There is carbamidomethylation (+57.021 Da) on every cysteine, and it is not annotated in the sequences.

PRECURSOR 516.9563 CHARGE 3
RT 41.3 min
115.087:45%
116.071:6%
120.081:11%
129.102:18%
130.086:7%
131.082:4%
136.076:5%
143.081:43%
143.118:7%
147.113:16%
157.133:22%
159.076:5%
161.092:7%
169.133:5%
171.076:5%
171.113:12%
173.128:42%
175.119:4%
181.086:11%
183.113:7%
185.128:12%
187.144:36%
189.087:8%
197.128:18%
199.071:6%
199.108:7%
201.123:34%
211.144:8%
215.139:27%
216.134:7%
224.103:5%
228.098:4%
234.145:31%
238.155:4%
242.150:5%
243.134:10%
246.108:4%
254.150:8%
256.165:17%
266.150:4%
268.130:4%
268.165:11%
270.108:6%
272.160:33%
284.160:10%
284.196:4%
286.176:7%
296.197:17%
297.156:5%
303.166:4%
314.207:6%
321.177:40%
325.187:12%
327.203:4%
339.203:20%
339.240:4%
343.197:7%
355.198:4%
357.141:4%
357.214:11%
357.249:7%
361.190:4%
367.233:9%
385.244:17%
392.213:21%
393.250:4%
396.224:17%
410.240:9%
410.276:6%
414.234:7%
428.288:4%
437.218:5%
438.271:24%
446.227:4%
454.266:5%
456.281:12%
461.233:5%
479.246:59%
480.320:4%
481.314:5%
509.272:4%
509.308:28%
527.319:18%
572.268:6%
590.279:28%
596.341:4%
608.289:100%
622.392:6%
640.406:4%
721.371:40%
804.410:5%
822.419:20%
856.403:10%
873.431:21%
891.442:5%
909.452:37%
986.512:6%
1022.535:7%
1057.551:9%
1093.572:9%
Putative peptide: AALTVAISTIESASSK (99%)
PTMs: none; Formula: C66H117N17O25; Theoretical neutral mass: 1547.8407 Da; Intensity explained: 80%; Cleavages seen: 14 of 15; Organism: Roseburia intestinalis; Residues the ladder does not order: none
What each peak is: 115.087 a2, 129.102 y1-H2O, 130.086 y1-NH3, 131.082 SA-CO internal, 143.081 b2, 143.118 VA-CO internal, 147.113 y1, 157.133 AL-CO internal, 159.076 SA internal, 161.092 y3^2, 171.076 ST-H2O internal, 171.113 VA internal, 173.128 TV-CO internal, 183.113 TV-H2O internal, 185.128 AL internal, 187.144 LT-CO internal, 189.087 ST internal, 197.128 LT-H2O internal, 201.123 TV internal, 215.139 LT internal, 216.134 y2-H2O, 228.098 SAS-H2O internal, 234.145 y2, 238.155 b3-H2O, 243.134 IE internal, 246.108 SAS internal, 254.150 TVA-H2O internal, 256.165 b3, 268.165 ALT-H2O internal, 272.160 TVA internal, 284.196 VAI internal, 286.176 ALT internal, 296.197 LTV-H2O internal, 303.166 y3-H2O, 314.207 LTV internal, 321.177 y3, 339.203 b4-H2O, 357.214 b4, 361.190 y7^2, 385.244 ALTV internal, 392.213 y4, 428.288 a5, 438.271 b5-H2O, 446.227 y9-H2O^2, 456.281 b5, 461.233 y5-H2O, 479.246 y5, 509.308 b6-H2O, 527.319 b6, 590.279 y6-H2O, 608.289 y6, 622.392 b7-H2O, 640.406 b7, 721.371 y7, 804.410 y8-H2O, 822.419 y8, 891.442 y9-H2O, 909.452 y9, 1022.535 y10, 1093.572 y11

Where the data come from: Source organism: Roseburia intestinalis L1-82. Sample conditions: strain: L1-82; genome: PRJNA30005; medium: YCFA with 0.5% acetylated galactoglucomannan; time: mid-exponential phase. The digest was prepared with trypsin. Acquisition: HCD on Q Exactive.